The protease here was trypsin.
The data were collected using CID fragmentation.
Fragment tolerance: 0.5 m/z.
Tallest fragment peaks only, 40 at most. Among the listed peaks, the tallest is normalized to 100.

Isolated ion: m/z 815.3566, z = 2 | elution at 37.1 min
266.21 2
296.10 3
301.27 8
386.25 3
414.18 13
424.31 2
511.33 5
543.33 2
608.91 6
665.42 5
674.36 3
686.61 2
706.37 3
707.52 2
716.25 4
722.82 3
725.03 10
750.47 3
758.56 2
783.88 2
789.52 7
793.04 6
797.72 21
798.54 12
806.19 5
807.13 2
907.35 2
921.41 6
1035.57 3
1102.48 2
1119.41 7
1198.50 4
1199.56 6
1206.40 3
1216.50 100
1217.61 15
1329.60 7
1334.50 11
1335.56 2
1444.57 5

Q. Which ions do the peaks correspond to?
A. 296.10: y2 +NY, 424.31: y3 +K, 674.36: y5 +YS, 789.52: y6 +D, 1216.50: y10, 608.91: y10²⁺, 1329.60: y11 +I, 665.42: y11²⁺, 1444.57: y12 +D, 722.82: y12²⁺, 758.56: y13²⁺ +A, 301.27: b3 +NAD, 414.18: b4 +I, 1206.40: b11, 1334.50: b12 +K, 725.03: b13²⁺ +N, 1198.50: y10-H2O, 1199.56: y10-NH3, 386.25: a4, 1217.61: y10 M+1, 1335.56: b12 M+1

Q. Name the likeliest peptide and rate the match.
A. NADIPSNEDYSKNY, probability 0.99